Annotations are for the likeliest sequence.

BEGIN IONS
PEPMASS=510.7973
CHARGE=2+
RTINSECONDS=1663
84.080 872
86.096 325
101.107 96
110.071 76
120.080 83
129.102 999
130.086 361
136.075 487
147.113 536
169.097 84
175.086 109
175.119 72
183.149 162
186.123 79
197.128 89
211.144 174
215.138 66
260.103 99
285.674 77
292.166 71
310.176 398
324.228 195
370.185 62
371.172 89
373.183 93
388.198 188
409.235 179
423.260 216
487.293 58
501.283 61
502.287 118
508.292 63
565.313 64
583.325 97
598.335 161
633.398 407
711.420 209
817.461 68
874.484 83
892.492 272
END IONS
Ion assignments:
immonium K-NH3 84.08
immonium L/I 86.10
a1 101.11
y1-H2O 129.10
y1-NH3 130.09
immonium Y 136.08
y1 147.11
b2-NH3 169.10
int(PI-CO) 183.15
b2 186.12
int(PI) 211.14
int(GW[Oxidation]) 260.10
y2-H2O 292.17
y2 310.18
int(PIL) 324.23
b3-H2O 370.19
b3-NH3 371.17
b3 388.20
y3 423.26
int(PILY) 487.29
precursor-NH3(2+) 502.29
b5 598.34
y5 633.40
b6 711.42
b7 874.48
y7 892.49
Peptide call: KGW[Oxidation]PILYK
Match confidence: good
Modified residues: oxidation on W3
Calculated mass: 1019.5804 Da
Precursor error: -0.3 ppm
Backbone bonds with an ion: 6 of 7
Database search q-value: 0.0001
Order not shown by the fragments: P4-I5

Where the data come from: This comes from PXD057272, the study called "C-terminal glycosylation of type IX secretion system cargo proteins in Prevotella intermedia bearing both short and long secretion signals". Sample from Prevotella intermedia ATCC 25611 = DSM 20706. Anaerobic culture 24 h; membrane, vesicle and culture fluid fractions; partial TFMS deglycosylation; SDS-PAGE into 12 gel segments, in-gel trypsin digestion; nanoLC-MS/MS on Orbitrap Fusion Lumos with FAIMS (-25/-45 V), HCD and targeted CID. Recorded for this sample: strain: ATCC 25611; medium: brain-heart infusion and tryptic soy broth with hemin, vitamin K and cysteine; time: 24 h growth. The proteins had been digested by trypsin. Acquisition was done on Orbitrap Fusion Lumos.